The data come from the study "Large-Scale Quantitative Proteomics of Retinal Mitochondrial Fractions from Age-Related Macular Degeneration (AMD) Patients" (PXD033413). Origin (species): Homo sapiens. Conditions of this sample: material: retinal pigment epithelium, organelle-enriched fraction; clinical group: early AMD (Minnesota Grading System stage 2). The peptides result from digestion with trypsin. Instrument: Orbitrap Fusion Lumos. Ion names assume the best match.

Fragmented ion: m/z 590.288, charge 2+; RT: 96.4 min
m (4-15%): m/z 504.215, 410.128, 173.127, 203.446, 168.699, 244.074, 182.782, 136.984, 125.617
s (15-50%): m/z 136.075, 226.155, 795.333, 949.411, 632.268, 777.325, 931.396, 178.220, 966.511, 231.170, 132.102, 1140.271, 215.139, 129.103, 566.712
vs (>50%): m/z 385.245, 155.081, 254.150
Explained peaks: {"y4": 385.25, "int PG": 155.08, "int PGV": 254.15, "imm(Y)": 136.08, "b7": 795.33, "b9": 949.41, "b6": 632.27, "b7-H2O": 777.33, "b9-H2O": 931.40, "y2": 231.17, "y1": 132.10, "int TI": 215.14, "b4": 504.22, "b2-H2O": 244.07}
Candidate sequences: {"C(+57.02)TIEAGYPGVL": "firm, 99%"}
Calculated mass: 1178.5642 Da | Share of listed intensity explained: 69% | Cleavages seen: 5 of 10 | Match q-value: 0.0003 | Source protein: Retinaldehyde-binding protein 1 (RLBP1, P12271) | Residues: 138-148 | Residues whose order the peaks leave open: C1-E4, A5-G6, P8-G9